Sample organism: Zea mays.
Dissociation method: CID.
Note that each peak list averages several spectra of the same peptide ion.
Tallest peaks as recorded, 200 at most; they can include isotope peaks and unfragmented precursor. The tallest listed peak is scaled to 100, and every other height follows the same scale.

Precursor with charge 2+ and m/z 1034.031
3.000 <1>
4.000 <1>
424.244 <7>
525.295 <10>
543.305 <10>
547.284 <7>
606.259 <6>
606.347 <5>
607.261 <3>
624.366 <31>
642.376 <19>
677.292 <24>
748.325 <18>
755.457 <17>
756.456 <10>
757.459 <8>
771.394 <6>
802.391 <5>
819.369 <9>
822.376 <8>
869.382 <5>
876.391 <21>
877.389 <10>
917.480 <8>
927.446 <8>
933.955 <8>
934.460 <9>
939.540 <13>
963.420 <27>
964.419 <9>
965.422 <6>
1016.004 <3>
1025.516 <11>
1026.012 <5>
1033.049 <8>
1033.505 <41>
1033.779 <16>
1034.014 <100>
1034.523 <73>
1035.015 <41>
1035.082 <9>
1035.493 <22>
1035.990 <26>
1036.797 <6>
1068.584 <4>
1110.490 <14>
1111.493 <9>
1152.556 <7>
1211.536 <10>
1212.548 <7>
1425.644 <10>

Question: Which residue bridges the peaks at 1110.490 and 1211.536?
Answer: It works out to 101.046, which fits threonine (T) (residue mass 101.048).

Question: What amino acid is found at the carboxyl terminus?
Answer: Arginine, written R.

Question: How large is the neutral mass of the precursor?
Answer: By the relation M = (m/z − 1.00728) × 2, M is 2066.047 Da.

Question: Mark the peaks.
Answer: y5 (606.259) | y6 (677.292) | y7 (748.325) | y8 (819.369) | y9 (876.391) | y10 (963.420) | y11 (1110.490) | y12 (1211.536) | y14 (1425.644) | y19^2+ (933.955) | b6 (543.305) | b7 (642.376) | b8 (755.457) | b5-H2O (424.244) | b6-H2O (525.295) | b7-H2O (624.366) | b10-H2O (939.540) | parent-NH3^2+ (1025.516) | parent^2+ (1034.014) | y5 isotope (607.261) | b8 isotope (756.456) | b8 2nd isotope (757.459) | y9 isotope (877.389) | y19^2+ isotope (934.460) | y10 isotope (964.419) | y10 2nd isotope (965.422) | parent-NH3^2+ isotope (1026.012) | parent^2+ isotope (1034.523) | parent^2+ 2nd isotope (1035.015) | y11 isotope (1111.493) | y12 isotope (1212.548)

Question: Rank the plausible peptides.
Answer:
#1 SLIGATVITTFSGAAADC(+57.02)VGR (prob. 99%)